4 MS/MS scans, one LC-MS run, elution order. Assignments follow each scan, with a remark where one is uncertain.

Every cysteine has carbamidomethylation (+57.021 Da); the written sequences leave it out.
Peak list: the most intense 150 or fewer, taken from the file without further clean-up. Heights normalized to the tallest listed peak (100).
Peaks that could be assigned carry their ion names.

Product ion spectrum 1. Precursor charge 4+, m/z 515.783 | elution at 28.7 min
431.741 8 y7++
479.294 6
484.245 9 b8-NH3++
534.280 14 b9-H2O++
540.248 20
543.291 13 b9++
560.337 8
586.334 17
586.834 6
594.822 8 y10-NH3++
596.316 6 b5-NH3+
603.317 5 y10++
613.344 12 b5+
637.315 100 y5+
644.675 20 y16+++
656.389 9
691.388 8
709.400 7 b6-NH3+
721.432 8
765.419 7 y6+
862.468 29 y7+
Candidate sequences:
* KVRNDLEETLPKPYMAR (prob. 0.90)
Matched intensity: 74% | Cleavages seen: 7 of 16

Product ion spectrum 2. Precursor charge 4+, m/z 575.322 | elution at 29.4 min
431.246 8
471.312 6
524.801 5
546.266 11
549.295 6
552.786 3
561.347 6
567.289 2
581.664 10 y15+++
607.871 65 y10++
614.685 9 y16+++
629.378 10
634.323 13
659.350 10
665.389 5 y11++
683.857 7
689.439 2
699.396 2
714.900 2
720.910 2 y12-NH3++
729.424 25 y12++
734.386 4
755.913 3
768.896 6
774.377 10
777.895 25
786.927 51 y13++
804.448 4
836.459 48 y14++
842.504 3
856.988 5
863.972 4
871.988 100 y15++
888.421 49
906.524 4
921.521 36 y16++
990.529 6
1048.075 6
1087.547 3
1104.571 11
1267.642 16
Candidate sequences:
* NVGSVVAVDQDPKTRYPVVVR (prob. 0.90)
Matched intensity: 58% | Cleavages seen: 7 of 20

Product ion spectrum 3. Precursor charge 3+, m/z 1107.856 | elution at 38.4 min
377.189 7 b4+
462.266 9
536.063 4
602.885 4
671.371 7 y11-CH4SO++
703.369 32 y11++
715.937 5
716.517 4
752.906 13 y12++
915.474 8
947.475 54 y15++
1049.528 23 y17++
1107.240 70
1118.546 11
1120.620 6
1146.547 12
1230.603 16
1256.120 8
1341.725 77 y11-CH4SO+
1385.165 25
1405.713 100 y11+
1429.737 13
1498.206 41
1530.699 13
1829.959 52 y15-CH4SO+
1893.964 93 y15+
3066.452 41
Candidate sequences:
* YVGGIEEDM(+15.99)VDGFPYEVPEEYRNM(+15.99)PLLK (prob. 0.60)

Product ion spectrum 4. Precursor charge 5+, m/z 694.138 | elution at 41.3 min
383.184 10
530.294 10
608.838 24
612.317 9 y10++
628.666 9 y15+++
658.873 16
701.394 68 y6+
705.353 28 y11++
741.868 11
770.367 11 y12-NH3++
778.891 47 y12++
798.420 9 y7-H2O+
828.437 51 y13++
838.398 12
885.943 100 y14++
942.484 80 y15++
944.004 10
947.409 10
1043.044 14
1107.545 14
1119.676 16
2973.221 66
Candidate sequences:
* VQYDPKECSFESLLDVFWNRHDPTTLNR (prob. 0.90)
Matched intensity: 66% | Cleavages seen: 7 of 27

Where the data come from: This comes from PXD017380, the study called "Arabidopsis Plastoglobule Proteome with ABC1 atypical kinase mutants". The sample analysed here came from Arabidopsis thaliana. The sample: strain: Col-0; time: 2.5 weeks growth; medium: soil, 16 hour photoperiod. Proteolysis was carried out with trypsin. Acquisition was done on Q Exactive.